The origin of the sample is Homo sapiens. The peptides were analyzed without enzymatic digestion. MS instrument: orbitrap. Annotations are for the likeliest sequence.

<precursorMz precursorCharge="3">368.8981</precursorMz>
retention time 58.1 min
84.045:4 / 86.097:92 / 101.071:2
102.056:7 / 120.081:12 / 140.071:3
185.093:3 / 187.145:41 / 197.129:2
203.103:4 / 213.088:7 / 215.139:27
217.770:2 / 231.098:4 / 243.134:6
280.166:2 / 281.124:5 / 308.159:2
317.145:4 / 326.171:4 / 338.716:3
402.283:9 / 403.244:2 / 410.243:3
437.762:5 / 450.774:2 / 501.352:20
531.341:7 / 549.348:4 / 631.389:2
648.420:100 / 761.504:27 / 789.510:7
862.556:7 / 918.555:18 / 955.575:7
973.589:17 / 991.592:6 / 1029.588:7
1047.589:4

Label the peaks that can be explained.
imm(E-H2O) at 84.045, imm(L/I) at 86.097, imm(E) at 102.056, imm(F) at 120.081, int ET-CO at 203.103, int ET-H2O at 213.088, a2 at 215.139, int ET at 231.098, b2 at 243.134, b3-H2O at 326.171, y3 at 402.283, int FVR at 403.244, y4 at 501.352, int FVRK at 531.341, y5-NH3 at 631.389, y5 at 648.420, y6 at 761.504, y7 at 862.556, y8-H2O at 973.589, y8 at 991.592

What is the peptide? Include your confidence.
LETIFVRKV
Conf.: very high, 99%

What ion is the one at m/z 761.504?
Peak at m/z 761.504, assigned y6: the last 6 residues (IFVRKV), charge 1+.

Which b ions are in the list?
b2.

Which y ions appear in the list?
y3, y4, y5, y6, y7 and y8.

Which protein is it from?
Autophagy-related protein 13 (ATG13, O75143), residues 366 to 374.